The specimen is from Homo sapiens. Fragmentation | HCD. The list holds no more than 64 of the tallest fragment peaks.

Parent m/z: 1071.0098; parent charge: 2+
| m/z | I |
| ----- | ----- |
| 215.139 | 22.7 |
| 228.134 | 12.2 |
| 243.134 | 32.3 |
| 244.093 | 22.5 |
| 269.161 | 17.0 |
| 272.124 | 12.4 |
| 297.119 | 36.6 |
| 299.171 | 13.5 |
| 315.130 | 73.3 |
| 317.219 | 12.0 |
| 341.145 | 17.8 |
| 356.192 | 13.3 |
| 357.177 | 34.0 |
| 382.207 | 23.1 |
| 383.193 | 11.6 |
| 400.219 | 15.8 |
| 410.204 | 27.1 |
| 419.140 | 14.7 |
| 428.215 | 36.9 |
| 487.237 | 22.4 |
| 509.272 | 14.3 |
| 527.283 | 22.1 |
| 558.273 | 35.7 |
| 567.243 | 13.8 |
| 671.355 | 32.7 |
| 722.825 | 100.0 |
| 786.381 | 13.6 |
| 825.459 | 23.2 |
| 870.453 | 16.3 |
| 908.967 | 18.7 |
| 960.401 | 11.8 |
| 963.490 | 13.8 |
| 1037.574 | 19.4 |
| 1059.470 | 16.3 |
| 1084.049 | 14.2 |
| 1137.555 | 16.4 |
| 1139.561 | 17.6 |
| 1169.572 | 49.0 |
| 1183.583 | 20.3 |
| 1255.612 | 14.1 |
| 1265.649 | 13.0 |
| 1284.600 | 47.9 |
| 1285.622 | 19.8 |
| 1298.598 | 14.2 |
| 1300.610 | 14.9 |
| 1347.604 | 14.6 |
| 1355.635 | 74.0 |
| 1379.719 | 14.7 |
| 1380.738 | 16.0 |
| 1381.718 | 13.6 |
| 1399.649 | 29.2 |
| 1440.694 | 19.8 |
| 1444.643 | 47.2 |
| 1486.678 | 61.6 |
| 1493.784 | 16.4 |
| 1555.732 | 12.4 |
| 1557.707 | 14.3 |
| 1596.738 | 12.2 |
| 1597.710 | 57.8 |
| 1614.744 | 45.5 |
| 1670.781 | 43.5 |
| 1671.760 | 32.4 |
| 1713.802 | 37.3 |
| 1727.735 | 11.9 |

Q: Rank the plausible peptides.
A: ENALVQMADGNQAQLAMSHL, near certain, 99%

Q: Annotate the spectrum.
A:
m/z 1355.64: y13
m/z 315.13: b3
m/z 1486.68: y14
m/z 1597.71: y15-NH3
m/z 1169.57: y11
m/z 1284.60: y12
m/z 1614.74: y15
m/z 1713.80: y16
m/z 428.22: b4
m/z 297.12: b3-H2O
m/z 558.27: y5
m/z 671.36: y6
m/z 410.20: b4-H2O
m/z 244.09: b2
m/z 487.24: y4
m/z 527.28: b5
m/z 269.16: y2
m/z 870.45: y8
m/z 400.22: a4
m/z 509.27: b5-H2O
m/z 786.38: b7
m/z 299.17: int(NAL)
m/z 356.19: y3
m/z 228.13: int(VQ)
m/z 1596.74: y15-H2O

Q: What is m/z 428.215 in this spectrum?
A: For m/z 428.215, the assignment is b4: the first 4 residues (ENAL), charge 1+.

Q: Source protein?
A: Polypyrimidine tract-binding protein 1 (PTBP1, P26599), residues 401 to 420.

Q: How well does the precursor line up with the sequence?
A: +0.4 ppm, based on a calculated m/z of 1071.0093.